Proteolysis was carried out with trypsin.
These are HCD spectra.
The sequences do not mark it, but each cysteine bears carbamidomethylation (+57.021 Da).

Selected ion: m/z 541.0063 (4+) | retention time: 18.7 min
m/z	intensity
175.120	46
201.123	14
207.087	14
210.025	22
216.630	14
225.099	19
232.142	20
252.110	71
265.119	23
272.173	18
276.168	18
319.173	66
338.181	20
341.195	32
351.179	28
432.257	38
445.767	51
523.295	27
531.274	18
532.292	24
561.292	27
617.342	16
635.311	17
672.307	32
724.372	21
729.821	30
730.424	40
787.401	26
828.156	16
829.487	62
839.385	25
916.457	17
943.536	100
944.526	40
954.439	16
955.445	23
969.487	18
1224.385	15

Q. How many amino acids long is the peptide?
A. It has 19 residues.

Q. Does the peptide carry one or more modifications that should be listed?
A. No.

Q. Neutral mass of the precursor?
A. Applying (m/z − 1.00728) × 4 yields 2159.996 Da.

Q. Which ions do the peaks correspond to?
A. 175.120 = y_1+, 232.142 = y_2+, 319.173 = y_3+, 432.257 = y_4+, 216.630 = y_4++, 561.292 = y_5+, 724.372 = y_6+, 839.385 = y_7+, 672.307 = y_12++, 729.821 = y_13++, 523.295 = b_5-NH3+

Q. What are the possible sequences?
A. {"KNPTVYDSSSKDDYEISGR": "confident"}
Apparently also in the isolation window: HNVLNNTIR, 2+, precursor 540.80. Ions: 252.110 = b_2+, 351.179 = b_3+, 617.342 = y_5+, 730.424 = y_6+, 829.487 = y_7+, 943.536 = y_8+